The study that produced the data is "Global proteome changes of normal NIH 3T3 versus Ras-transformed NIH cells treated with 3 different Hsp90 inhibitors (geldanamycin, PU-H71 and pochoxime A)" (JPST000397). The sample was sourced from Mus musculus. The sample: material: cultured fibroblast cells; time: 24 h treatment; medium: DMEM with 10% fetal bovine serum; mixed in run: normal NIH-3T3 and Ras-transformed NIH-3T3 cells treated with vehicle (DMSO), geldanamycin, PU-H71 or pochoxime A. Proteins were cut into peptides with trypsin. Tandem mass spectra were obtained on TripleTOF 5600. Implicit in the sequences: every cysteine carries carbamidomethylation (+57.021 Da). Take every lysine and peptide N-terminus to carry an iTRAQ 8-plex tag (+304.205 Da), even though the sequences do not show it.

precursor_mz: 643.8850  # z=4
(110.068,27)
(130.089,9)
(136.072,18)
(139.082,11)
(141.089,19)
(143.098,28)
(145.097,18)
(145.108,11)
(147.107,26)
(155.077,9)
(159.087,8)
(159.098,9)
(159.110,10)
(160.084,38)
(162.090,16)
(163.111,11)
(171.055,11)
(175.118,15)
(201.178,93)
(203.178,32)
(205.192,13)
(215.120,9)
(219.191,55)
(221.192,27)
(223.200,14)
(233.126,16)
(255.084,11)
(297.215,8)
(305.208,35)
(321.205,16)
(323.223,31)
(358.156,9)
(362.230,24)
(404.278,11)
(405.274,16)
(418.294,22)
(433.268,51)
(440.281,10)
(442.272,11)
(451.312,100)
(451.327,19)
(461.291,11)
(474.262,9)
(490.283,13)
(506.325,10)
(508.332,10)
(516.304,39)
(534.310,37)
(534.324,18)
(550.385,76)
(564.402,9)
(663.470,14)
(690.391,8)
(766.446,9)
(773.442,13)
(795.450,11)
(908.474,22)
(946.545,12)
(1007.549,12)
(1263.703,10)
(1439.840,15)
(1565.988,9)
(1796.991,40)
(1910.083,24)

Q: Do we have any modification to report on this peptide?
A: No reportable modification.

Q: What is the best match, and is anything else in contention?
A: GATPYGGVKLEDLIVK 0.99

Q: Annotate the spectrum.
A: 362.230 -> b1+ | 405.274 -> a2+ | 433.268 -> b2+ | 451.312 -> y1+ | 506.325 -> a3+ | 516.304 -> b3-H2O+ | 534.324 -> b3+ | 550.385 -> y2+ | 663.470 -> y3+ | 908.474 -> b7+ | 946.545 -> b13-H2O++ | 1007.549 -> b8+ | 1439.840 -> b9+ | 1565.988 -> y8+ | 1796.991 -> b12+ | 1910.083 -> b13+

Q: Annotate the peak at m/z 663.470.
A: Ion y3+ is the peak at m/z 663.470: the last 3 residues (IVK), charge 1+.

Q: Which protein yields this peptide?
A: Acetyl-CoA acetyltransferase, mitochondrial (Acat1, Q8QZT1), residues 163 to 178.

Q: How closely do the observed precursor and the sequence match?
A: m/z calculated: 643.8924. Resulting error: -11.5 ppm.